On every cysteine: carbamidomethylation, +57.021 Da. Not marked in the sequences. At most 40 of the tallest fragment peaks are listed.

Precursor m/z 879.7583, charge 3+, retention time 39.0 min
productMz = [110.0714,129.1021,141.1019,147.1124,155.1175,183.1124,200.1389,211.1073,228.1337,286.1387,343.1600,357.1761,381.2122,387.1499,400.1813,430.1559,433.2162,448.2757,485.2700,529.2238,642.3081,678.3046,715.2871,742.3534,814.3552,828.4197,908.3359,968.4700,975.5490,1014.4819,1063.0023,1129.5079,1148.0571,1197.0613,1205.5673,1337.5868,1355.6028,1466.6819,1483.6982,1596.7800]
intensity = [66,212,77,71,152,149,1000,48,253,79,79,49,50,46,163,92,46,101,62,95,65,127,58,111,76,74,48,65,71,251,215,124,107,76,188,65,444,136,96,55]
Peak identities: y1 +K (147.1124), y4 +STL (448.2757), y7 +HQD (828.4197), y9 +GE (1014.4819), y10 +N(deam) (1129.5079), y12 +PE (1355.6028), y12 2+ (678.3046), y13 +K (1483.6982), y13 2+ (742.3534), y14 +I (1596.7800), y19 2+ (1063.0023), y21 2+ +GI (1148.0571), y22 2+ +D (1205.5673), b2 +NI (228.1337), b3 +D (343.1600), b4 +G (400.1813), y1-H2O (129.1021), y12-H2O (1337.5868), y13-NH3 (1466.6819), y17-NH3 2+ (968.4700), y22-NH3 2+ (1197.0613), b2-NH3 (211.1073), a2 (200.1389), int. IDG (286.1387), int. QEV (357.1761), int. GDQE (430.1559), H immonium (110.0714)
Rank 1: NIDGIGDQEVIKPEN(deam)GEHQDSTLK
ID confidence: 99%
Mods: deamidation on N15; Precursor error: -1.3 ppm; Intensity explained: 81%; Bond coverage: 12 of 23; Organism: Homo sapiens; Order taken from the database: N1-I2, G6-V10, P13-E14, G16-E17, H18-D20, S21-L23

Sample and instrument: The sample under study is from Homo sapiens. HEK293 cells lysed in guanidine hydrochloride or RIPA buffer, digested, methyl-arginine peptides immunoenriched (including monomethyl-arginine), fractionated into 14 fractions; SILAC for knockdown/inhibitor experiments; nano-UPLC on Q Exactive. Conditions of this sample: strain: HEK293; material: cells; extract: total proteome; method: SILAC labelling; fraction: 06. Digestion: trypsin. Which fragmentation method? HCD.